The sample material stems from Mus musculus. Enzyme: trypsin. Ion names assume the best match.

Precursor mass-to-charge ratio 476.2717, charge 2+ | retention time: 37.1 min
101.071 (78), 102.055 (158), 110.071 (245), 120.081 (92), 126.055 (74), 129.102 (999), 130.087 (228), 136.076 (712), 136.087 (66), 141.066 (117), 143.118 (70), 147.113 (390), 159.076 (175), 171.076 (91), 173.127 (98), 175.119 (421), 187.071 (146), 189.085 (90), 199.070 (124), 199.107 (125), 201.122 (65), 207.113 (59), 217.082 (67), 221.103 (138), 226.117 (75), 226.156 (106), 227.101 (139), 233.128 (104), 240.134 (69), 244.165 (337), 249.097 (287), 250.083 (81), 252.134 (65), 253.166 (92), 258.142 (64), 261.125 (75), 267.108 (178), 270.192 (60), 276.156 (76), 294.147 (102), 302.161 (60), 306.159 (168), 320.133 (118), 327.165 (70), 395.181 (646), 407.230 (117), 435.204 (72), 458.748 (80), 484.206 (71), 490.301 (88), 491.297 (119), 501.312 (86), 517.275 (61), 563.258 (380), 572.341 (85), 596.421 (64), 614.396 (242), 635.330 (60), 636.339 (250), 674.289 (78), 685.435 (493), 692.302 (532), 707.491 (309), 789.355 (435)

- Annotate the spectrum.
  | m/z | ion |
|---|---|
| 175.119 | y1 +R |
| 501.312 | y4 +QVV |
| 614.396 | y5 +L |
| 685.435 | y6 +A |
| 267.108 | b2 +EH |
| 226.117 | b4++ +AL |
| 249.097 | b2-H2O |
| 320.133 | b3-H2O |
| 102.055 | a1 |
| 101.071 | imm Q |
| 110.071 | imm H |

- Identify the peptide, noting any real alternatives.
  EHALQVVR
Match probability: 0.95
Looks chimeric with: YPEQEMR, 2+, precursor 476.71. Ions: b2 261.125, y2 306.159, y3 435.204, y4 563.258, y5 692.302, y6 789.355